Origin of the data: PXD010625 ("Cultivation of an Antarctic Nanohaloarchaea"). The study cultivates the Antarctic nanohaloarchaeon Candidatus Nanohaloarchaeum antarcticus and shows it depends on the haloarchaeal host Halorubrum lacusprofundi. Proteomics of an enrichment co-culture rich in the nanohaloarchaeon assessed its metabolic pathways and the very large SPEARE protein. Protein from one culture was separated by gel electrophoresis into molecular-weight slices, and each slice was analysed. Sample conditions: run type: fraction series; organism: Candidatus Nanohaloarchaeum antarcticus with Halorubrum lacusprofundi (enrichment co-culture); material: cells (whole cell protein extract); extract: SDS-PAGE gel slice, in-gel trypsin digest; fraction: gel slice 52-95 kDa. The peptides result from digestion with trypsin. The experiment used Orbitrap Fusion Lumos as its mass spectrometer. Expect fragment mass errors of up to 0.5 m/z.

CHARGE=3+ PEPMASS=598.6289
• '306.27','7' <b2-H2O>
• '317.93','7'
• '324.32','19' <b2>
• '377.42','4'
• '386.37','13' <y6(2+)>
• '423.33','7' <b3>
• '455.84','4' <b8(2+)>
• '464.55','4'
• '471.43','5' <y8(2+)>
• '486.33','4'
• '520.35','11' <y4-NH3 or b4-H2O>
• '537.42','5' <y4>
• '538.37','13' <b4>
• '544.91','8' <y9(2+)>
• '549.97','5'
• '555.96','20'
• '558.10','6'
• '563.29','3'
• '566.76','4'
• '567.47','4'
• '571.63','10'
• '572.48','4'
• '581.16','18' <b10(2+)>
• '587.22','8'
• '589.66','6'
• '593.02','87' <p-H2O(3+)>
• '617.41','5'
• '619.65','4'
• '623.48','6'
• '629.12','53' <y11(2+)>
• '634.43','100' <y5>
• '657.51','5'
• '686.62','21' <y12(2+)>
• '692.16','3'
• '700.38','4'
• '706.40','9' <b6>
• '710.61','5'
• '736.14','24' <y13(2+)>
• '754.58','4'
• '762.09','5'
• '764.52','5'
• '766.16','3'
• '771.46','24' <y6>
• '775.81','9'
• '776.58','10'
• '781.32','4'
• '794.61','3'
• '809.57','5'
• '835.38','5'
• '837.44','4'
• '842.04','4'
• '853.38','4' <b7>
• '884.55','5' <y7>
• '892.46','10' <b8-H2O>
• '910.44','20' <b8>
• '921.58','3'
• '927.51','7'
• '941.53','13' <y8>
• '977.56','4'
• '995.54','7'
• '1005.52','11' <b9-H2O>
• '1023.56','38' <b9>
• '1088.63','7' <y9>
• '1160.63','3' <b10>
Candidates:
- (+57.02)-EHVDPAFGLHPYQAR [0.30]
- EH(+57.02)VDPAFGLHPYQAR [0.30]
- E(+57.02)HVDPAFGLHPYQAR [0.10]
Precursor neutral mass: 1792.865 Da